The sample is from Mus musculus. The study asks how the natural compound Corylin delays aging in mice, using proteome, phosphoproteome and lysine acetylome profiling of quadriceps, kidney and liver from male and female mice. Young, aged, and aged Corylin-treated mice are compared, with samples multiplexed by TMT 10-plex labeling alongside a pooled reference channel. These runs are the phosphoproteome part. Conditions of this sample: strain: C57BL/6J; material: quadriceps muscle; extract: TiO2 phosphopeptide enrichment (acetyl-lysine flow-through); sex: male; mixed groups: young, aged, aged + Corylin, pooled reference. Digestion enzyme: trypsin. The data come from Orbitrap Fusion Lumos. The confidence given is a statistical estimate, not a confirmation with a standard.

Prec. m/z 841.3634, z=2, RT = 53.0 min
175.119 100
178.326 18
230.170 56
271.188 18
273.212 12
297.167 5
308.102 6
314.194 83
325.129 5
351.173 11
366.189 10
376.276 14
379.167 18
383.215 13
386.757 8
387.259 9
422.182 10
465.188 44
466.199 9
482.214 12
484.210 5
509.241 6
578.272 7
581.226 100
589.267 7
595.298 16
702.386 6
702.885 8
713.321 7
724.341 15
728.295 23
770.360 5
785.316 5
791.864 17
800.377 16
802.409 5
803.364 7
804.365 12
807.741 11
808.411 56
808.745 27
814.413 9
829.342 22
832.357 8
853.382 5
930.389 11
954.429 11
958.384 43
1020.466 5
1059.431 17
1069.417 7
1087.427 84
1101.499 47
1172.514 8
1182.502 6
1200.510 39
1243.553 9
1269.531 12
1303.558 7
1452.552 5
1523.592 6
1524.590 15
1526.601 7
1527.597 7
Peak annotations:
mz,ion
175.119,y1 +R
482.214,y3 +C(+47.98)R
595.298,y4 +I
724.341,y5 +E
853.382,y6 +E
954.429,y7 +T
1101.499,y8 +F
1303.558,y10 +SD
379.167,b1 +(+229.16)-C(+45.99)
466.199,b2 +S
581.226,b3 +D
728.295,b4 +F
829.342,b5 +T
958.384,b6 +E
1087.427,b7 +E
1200.510,b8 +I
314.194,y2-17
465.188,y3-17
578.272,y4-17
1069.417,b7-18
1182.502,b8-18
351.173,a1
930.389,a6
1059.431,a7
1172.514,a8
832.357,precursor-18(2+)
308.102,internal C(+47.98)R
230.170,whole tag
Match: (+229.16)-C(+45.99)SDFTEEIC(+47.98)RR (strong, 90%)
Formula: C63[13C]4H109N18[15N]O25S3
Explained intensity: 67%
Bond coverage: 9 of 10
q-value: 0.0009